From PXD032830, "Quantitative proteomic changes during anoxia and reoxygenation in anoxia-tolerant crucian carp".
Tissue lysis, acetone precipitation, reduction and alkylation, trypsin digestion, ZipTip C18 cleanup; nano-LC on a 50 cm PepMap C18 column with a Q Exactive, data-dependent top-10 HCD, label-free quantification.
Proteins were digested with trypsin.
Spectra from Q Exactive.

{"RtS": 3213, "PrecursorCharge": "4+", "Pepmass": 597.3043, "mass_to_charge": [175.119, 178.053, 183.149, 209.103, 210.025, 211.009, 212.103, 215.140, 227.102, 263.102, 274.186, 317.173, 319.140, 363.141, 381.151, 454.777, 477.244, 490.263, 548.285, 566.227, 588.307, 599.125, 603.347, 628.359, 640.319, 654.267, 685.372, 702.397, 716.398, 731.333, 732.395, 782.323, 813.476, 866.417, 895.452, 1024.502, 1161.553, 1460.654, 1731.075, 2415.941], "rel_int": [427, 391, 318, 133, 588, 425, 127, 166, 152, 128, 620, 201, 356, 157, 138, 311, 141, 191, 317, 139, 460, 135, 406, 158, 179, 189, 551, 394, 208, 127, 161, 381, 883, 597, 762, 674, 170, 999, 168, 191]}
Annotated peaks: 175.12 = y1 | 212.10 = int GGP | 274.19 = y2 | 490.26 = y4 | 603.35 = y5 | 716.40 = b8 | 732.40 = y6 | 895.45 = y7 | 1024.50 = y8 | 1161.55 = y9 | 1460.65 = y12
Interpretation: SKSVVTGGPLPSDHEYELSEVR (good)
Modified residues: none
Molecular formula: C103H164N28O37
Theoretical neutral mass: 2385.1812 Da
Precursor mass error: +2.9 ppm
Intensity explained: 36%
Bond coverage: 10 of 21
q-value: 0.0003
Neutral mass: 2385.188 Da
Residues whose order the peaks leave open: S1-G8, P9-L10, P11-D13, S19-E20